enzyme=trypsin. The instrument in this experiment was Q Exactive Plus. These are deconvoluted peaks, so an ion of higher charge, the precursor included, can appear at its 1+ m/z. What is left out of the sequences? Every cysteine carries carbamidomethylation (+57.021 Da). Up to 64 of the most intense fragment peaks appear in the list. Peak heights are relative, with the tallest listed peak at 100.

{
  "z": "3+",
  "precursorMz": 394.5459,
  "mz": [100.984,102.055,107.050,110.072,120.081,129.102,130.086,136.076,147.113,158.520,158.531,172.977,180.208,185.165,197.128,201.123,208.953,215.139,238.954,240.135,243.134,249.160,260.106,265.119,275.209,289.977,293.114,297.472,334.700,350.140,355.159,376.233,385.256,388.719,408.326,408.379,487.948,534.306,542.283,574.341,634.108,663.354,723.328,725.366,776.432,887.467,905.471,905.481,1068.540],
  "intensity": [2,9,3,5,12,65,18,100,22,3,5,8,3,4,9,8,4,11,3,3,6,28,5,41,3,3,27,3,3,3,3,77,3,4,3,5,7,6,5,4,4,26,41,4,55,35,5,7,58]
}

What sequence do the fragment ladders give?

Precursor neutral mass is 1180.616 Da (m/z 394.5459, charge state 3+).

y ions: C-terminus first, starting mass water plus a proton (19.018):
y1 147.113: +128.095 = K
y2 275.209: +128.096 = K
y4 534.306: +259.097 = possibly C(+57.02) + V, or M + Q
y5 663.354: +129.048 = E
y6 776.432: +113.078 = L/I
y7 905.481: +129.049 = E
y8 1068.540: +163.059 = Y
Taking the last y ion from MH+ leaves 113.08 = L/I

These steps get as far as LYELE[gap 259.097]KK, leaving the gaps open. L = Leu or Ile.

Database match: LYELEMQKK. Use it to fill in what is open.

259.097: MQ, 259.099 by calculation
Its calculated mass is 1180.616 Da, and the precursor gives 1180.616.

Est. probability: 99%
Fragment matches:
- immonium E, 102.055
- y1-H2O, 129.102
- y1-NH3, 130.086
- immonium Y, 136.076
- y1, 147.113
- int. EL-CO, 215.139
- int. EL, 243.134
- a2, 249.160
- int. MQ, 260.106
- int. YE-CO, 265.119
- y2, 275.209
- int. YE, 293.114
- y3-H2O, 385.256
- y6²⁺, 388.719
- y4, 534.306
- y5, 663.354
- y6, 776.432
- y7-H2O, 887.467
- y7, 905.481
- y8, 1068.540